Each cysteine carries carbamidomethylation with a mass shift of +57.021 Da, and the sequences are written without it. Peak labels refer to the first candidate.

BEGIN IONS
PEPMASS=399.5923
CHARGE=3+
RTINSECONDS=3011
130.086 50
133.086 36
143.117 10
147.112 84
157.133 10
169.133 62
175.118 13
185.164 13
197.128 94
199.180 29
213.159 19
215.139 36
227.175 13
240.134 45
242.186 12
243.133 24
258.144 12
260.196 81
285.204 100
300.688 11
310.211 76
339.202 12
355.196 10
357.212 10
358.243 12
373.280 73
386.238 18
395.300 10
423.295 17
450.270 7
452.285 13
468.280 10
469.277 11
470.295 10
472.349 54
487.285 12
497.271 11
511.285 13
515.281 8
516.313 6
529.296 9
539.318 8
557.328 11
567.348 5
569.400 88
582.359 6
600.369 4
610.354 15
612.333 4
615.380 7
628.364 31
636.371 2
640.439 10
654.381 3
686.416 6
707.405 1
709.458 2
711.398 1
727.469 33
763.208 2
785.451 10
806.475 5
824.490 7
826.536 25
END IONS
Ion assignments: 147.11 = y1+ +K | 260.20 = y2+ +L | 373.28 = y3+ +I | 472.35 = y4+ +V | 569.40 = y5+ +P | 285.20 = y5++ | 640.44 = y6+ +A | 727.47 = y7+ +S | 826.54 = y8+ +V | 243.13 = b2+ +LE | 470.30 = b4+ +KV | 557.33 = b5+ +S | 628.36 = b6+ +A | 824.49 = b8+ +PV | 130.09 = y1-NH3+ | 242.19 = y2-H2O+ | 709.46 = y7-H2O+ | 452.29 = b4-H2O+ | 539.32 = b5-H2O+ | 610.35 = b6-H2O+ | 707.41 = b7-H2O+ | 806.48 = b8-H2O+ | 215.14 = a2+ | 600.37 = a6+ | 169.13 = internal PV-CO | 185.16 = internal VI-CO | 197.13 = internal PV | 199.18 = internal IL-CO | 213.16 = internal VI | 227.18 = internal IL | 240.13 = internal EK-H2O | 258.14 = internal EK | 310.21 = internal PVI | 339.20 = internal EKV-H2O | 355.20 = internal VSAP | 357.21 = internal EKV | 386.24 = internal KVSA | 423.30 = internal PVIL
Rank 1: LEKVSAPVILK
Estimated probability: 0.99
Mods: none; Calculated mass: 1195.7540 Da; Error: +0.9 ppm; Explained intensity: 84%; Measured neutral mass: 1195.755 Da

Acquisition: Protease used: trypsin. The mass spectrometer was Q Exactive.